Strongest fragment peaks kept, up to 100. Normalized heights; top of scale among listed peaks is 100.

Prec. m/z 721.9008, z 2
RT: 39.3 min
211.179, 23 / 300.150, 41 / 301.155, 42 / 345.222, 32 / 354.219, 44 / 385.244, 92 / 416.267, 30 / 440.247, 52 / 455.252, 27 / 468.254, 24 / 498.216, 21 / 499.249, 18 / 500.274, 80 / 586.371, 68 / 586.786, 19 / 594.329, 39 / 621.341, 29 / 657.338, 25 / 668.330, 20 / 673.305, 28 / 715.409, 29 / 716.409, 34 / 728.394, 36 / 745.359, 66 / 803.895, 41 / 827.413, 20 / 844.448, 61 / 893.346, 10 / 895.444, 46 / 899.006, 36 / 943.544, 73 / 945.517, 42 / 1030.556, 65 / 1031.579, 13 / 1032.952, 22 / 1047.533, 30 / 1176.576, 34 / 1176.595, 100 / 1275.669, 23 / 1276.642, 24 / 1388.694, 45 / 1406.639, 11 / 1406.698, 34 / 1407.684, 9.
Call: IADISVEEAVAAVR
Match confidence: 99%
Monoisotopic mass: 1441.7777 Da
Precursor mass error: +6.5 ppm
Share of listed intensity explained: 28%
Bonds covered: 8 of 13
Order not shown by the fragments: I1-D3, A9-V10, A12-R14
Explained peaks: 300.150: b3+, 345.222: y3+, 416.267: y4+, 500.274: b5+, 586.371: y6+, 715.409: y7+, 728.394: b7+, 827.413: y8-NH3+, 844.448: y8+, 1030.556: y10+

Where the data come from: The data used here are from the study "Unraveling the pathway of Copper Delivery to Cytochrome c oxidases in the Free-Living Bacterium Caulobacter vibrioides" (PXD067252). Species sampled: Caulobacter vibrioides NA1000. The proteins underwent trypsin digestion. Mass spectrometer: timsTOF Pro.